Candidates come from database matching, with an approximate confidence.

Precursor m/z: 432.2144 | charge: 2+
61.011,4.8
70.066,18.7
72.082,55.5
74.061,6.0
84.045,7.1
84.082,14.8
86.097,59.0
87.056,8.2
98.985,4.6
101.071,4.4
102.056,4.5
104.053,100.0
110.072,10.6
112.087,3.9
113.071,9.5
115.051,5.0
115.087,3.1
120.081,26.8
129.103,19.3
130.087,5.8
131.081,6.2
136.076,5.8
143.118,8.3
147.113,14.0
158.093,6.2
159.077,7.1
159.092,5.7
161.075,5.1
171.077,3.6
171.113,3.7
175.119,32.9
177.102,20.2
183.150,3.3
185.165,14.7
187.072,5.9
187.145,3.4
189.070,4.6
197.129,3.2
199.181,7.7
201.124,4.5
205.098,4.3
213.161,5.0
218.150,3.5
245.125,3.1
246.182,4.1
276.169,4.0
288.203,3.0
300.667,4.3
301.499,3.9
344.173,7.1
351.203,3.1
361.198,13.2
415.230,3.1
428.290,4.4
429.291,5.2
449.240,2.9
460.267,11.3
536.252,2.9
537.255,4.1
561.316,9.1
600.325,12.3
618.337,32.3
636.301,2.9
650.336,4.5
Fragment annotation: 175.119 y1 +R; 361.198 y2 +W; 460.267 y3 +V; 561.316 y4 +T; 618.337 y5 +G; 115.051 b2 +GG; 158.093 y1-NH3; 344.173 y2-NH3; 600.325 y5-H2O; 300.667 y5-H2O++; 87.056 a2; 131.081 internal GT-CO; 159.077 internal GT; 161.075 internal GM-CO; 189.070 internal GM; 201.124 internal TV; 72.082 V immonium; 74.061 T immonium; 104.053 M immonium; 112.087 R-NH3 immonium; 159.092 W immonium
Leading candidate: GGMGTVWR
Assignment confidence: high, 99%
Close rivals: none in contention
Modifications: none
Elemental formula: C37H58N12O10S
Calculated mass: 862.4120 Da
Matched intensity: 49%
Bonds covered: 6 of 7
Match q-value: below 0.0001
Protein's organism: Streptomyces peucetius
Neutral mass: 862.414 Da
Order taken from the database: none

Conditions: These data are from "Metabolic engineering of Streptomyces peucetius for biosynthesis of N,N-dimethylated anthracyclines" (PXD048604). Species sampled: Streptomyces peucetius subsp. caesius. Enzymatic digestion was performed using trypsin. The measurements used Q Exactive HF as the mass spectrometer and HCD for fragmentation.